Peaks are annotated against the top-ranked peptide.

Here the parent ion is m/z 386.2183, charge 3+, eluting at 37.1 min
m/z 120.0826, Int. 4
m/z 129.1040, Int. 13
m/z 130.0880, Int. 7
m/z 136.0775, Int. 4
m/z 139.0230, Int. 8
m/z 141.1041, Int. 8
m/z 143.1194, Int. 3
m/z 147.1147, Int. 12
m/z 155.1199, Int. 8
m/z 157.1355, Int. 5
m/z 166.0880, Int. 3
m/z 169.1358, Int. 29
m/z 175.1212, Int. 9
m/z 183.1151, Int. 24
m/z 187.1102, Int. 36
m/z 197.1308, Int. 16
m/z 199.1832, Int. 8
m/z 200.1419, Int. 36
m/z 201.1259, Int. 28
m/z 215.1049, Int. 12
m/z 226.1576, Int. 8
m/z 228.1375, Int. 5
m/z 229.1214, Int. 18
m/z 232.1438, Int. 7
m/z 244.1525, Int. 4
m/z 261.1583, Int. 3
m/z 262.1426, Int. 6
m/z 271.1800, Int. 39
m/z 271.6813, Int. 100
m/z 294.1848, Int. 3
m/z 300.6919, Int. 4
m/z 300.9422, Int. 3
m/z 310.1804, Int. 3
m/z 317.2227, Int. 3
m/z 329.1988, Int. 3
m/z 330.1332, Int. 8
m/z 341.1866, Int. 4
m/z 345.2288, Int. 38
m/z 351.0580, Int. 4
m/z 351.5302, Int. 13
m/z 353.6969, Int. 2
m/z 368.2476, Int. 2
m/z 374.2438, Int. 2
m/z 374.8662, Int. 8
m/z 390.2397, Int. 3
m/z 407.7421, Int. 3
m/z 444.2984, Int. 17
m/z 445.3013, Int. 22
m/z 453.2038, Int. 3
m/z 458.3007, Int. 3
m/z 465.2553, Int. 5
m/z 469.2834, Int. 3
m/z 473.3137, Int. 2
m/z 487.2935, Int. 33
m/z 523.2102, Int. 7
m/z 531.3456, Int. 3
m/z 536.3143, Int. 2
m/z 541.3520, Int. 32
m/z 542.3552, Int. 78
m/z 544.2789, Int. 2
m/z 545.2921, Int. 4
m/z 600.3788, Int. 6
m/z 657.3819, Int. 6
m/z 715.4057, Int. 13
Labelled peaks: 147.1147 is y1 | 262.1426 is y2 | 390.2397 is y3 | 487.2935 is y4 | 244.1525 is y4++ | 600.3788 is y5 | 300.6919 is y5++ | 715.4057 is y6 | 407.7421 is y7++ | 465.2553 is y8++ | 228.1375 is b2 | 129.1040 is y1-H2O | 130.0880 is y1-NH3 | 187.1102 is y3-NH3++ | 469.2834 is y4-H2O | 200.1419 is a2 | 330.1332 is DVD internal | 341.1866 is PKD internal
Putative peptide: NIDVDIPKDK
Reliability: secure
PTMs: none | Formula: C50H85N13O18 | Calculated monoisotopic mass: 1155.6136 Da | Error: +16.8 ppm | Bonds covered: 8 of 9 | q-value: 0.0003 | Order taken from the database: N1-I2

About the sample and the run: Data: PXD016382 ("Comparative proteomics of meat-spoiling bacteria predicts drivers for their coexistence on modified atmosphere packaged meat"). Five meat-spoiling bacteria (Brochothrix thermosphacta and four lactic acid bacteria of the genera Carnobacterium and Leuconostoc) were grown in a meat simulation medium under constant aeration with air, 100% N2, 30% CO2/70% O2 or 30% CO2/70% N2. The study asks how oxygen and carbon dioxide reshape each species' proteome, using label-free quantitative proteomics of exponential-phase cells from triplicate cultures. Sample conditions: material: bacterial cells; medium: meat simulation medium; time: exponential growth phase. Proteins were subjected to digestion with trypsin. MS instrument: Q Exactive HF-X | fragmentation: HCD.